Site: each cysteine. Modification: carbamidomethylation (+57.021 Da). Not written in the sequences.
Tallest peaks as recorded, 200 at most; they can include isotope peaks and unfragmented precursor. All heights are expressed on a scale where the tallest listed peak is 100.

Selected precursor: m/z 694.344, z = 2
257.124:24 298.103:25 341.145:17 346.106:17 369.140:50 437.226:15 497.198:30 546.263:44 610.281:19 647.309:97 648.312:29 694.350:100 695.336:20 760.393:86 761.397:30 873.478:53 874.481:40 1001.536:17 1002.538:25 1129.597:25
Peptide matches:
1. EEGAQLLTGGGAER (very likely, 90%)
Mods: none
Formula: C56H94N18O23
Explained intensity: 74%
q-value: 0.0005
Identified fragments: internal GAQ at 257.12, b3-H2O at 298.10, b4-H2O at 369.14, b5-H2O at 497.20, y6 at 546.26, b6-H2O at 610.28, y7 at 647.31, y7 13C at 648.31, y8 at 760.39, y8 13C at 761.40, y9 at 873.48, y9 13C at 874.48, y10 at 1001.54, y12 at 1129.60

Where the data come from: Sample details: material: biological traces on historical clothing; extract: SDS-PAGE single band, trypsin digest. Digestion was done with trypsin. The instrument used was Orbitrap Astral.